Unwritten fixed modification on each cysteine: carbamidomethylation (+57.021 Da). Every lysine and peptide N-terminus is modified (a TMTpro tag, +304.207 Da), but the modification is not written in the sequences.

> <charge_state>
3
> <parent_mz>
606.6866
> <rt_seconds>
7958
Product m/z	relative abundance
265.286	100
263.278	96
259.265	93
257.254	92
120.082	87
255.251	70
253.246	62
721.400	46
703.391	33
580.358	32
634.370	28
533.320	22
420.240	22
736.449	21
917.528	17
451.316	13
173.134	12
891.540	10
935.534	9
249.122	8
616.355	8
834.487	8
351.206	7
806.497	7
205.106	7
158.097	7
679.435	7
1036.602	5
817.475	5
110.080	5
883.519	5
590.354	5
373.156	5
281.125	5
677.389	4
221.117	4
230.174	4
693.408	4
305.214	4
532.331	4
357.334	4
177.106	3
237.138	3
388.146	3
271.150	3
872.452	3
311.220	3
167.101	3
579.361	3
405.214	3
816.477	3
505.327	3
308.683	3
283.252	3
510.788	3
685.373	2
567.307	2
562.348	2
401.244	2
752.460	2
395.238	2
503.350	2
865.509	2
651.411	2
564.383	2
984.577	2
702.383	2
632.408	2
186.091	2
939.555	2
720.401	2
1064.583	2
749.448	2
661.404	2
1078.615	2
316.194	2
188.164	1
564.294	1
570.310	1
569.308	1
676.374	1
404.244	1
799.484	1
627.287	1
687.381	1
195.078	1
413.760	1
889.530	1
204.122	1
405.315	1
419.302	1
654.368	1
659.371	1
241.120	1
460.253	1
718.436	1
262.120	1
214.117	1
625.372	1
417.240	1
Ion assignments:
m/z 120.082: imm F
m/z 305.214: tag ion
m/z 405.214: TFGV internal
m/z 420.240: b1
m/z 451.316: y1
m/z 505.327: a2
m/z 533.320: b2
m/z 562.348: y2-H2O
m/z 580.358: y2
m/z 616.355: b3-H2O
m/z 634.370: b3
m/z 679.435: y3
m/z 693.408: a4
m/z 703.391: b4-H2O
m/z 718.436: y4-H2O
m/z 721.400: b4
m/z 736.449: y4
m/z 816.477: b5-H2O
m/z 834.487: b5
m/z 865.509: y5-H2O
m/z 883.519: y5
m/z 917.528: b6-H2O
m/z 935.534: b6
m/z 984.577: y6
m/z 1064.583: b7-H2O
Call: DLTSLTFGVEK
Assignment confidence: 99%
Calculated mass: 1817.0432 Da
Error: -2.9 ppm
Share of listed intensity explained: 35%
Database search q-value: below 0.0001
Neutral mass: 1817.038 Da

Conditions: Species sampled: Cricetulus griseus. Sample details: run type: fraction series; strain: CHO-K1 GS; material: cells; extract: tryptic peptides, high pH reversed-phase fraction; fraction: fraction 3. Protease: trypsin. The measurements were made on timsTOF Pro.